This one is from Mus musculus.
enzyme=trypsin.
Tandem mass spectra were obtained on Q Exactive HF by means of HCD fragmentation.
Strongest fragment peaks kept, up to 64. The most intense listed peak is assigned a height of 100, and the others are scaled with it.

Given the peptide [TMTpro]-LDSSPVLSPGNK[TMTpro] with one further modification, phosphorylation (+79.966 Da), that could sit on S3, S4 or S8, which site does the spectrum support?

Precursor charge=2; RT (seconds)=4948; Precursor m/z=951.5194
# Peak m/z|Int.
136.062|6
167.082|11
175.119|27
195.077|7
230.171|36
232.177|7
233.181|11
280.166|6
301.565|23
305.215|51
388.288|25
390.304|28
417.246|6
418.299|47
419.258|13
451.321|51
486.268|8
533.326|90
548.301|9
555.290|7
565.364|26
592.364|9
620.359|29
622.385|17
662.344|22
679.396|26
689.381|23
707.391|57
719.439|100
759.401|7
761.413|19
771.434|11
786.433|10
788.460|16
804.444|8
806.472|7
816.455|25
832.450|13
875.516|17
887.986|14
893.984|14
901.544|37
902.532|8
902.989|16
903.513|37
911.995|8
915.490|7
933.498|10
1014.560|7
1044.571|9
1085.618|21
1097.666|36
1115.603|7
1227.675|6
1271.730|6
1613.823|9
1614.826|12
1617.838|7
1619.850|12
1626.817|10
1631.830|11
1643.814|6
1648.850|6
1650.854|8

S8 accounts for b4 at 707.391, b5 at 804.444 and b6 at 903.513, which S4 cannot do. The modification must be on S8, not on S3, to fit b3 at 620.359, b4 at 707.391 and b6 at 903.513. Site = S8; peptide = [TMTpro]-LDSSPVLS[Phospho]PGNK[TMTpro].

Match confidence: 0.99
Identified fragments: cleaved tag = 305.215 | a1 = 390.304 | b1 = 418.299 | y1 = 451.321 | b2 = 533.326 | y2 = 565.364 | a3 = 592.364 | b3 = 620.359 | y3 = 622.385 | a4 = 679.396 | b4-H2O = 689.381 | b4 = 707.391 | y4 = 719.439 | b5-H2O = 786.433 | y5-H3PO4 = 788.460 | b5 = 804.444 | a6 = 875.516 | y6-H3PO4 = 901.544 | parent-H3PO4^2 = 902.532 | b6 = 903.513 | b8-H3PO4 = 1085.618 | y8-H3PO4 = 1097.666 | y10-H3PO4 = 1271.730